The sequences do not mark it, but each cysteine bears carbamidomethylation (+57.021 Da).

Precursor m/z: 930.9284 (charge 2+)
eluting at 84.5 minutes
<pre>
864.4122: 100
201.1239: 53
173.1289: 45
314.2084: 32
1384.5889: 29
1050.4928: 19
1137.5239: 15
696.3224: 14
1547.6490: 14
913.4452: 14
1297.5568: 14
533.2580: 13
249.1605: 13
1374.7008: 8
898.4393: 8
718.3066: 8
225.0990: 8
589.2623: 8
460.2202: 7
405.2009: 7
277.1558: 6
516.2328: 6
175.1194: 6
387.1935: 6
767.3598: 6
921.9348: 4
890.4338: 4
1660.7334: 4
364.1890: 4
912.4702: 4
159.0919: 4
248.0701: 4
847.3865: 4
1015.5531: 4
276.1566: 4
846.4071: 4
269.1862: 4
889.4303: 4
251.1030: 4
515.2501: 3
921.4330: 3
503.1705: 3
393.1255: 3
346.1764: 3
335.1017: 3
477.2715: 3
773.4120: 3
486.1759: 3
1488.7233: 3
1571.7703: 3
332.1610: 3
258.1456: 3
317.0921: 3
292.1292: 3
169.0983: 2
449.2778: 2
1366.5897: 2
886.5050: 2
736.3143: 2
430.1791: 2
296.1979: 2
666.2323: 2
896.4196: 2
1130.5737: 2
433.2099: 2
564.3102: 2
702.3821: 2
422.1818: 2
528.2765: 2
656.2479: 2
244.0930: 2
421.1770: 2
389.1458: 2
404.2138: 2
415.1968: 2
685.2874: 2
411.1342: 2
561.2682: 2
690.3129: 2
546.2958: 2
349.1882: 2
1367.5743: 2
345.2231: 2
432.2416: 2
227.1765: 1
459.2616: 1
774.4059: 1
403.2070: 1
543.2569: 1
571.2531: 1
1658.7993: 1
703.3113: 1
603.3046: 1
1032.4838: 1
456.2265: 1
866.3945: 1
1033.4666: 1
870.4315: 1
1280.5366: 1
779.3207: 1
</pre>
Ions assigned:
| m/z | ion |
|---|---|
| 276.1566 | y2 |
| 405.2009 | y3 |
| 533.2580 | y4 |
| 696.3224 | y5 |
| 767.3598 | y6 |
| 864.4122 | y7 |
| 1050.4928 | y8 |
| 1137.5239 | y9 |
| 1297.5568 | y10 |
| 1384.5889 | y11 |
| 1547.6490 | y12 |
| 1660.7334 | y13 |
| 201.1239 | b2 |
| 314.2084 | b3 |
| 477.2715 | b4 |
| 564.3102 | b5 |
| 258.1456 | y2-18 |
| 515.2501 | y4-18 |
| 516.2328 | y4-17 |
| 846.4071 | y7-18 |
| 847.3865 | y7-17 |
| 1032.4838 | y8-18 |
| 1033.4666 | y8-17 |
| 1280.5366 | y10-17 |
| 1366.5897 | y11-18 |
| 296.1979 | b3-18 |
| 459.2616 | b4-18 |
| 546.2958 | b5-18 |
| 173.1289 | a2 |
| 449.2778 | a4 |
| 169.0983 | internal PA |
| 227.1765 | internal IL |
| 248.0701 | internal SC |
| 249.1605 | internal LY-28 |
| 251.1030 | internal YS |
| 277.1558 | internal LY |
| 292.1292 | internal YQ |
| 317.0921 | internal SCS-18 |
| 332.1610 | internal PAY |
| 335.1017 | internal SCS |
| 346.1764 | internal LYS-18 |
| 364.1890 | internal LYS |
| 393.1255 | internal YSC-18 |
| 411.1342 | internal YSC |
| 460.2202 | internal PAYQ |
| 589.2623 | internal PAYQE |
| 718.3066 | internal PAYQEE |
| 159.0919 | imm(W) |
Candidate peptides:
1) SILYSCSWPAYQEEK: very strong
Precursor error: +1.2 ppm
Backbone bonds with an ion: 12 of 14
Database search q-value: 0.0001
Taxon: Bombyx mori
Measured neutral mass: 1859.842 Da
Another precursor seems to contribute: HSM[Oxidation]NPFDEIAVEEAVR [z=2] - y1 175.1194, b2 225.0990, y3 345.2231, b4 486.1759, y6 702.3821, y8 886.5050, y10 1130.5737, y12 1374.7008

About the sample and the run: Biological source: Bombyx mori. Recorded for this sample: material: whole animal; time: pupa, day 3 post-pupation; stage: pupa. Protein cleavage by trypsin. Mass spectrometer Orbitrap Exploris 480, fragmentation HCD.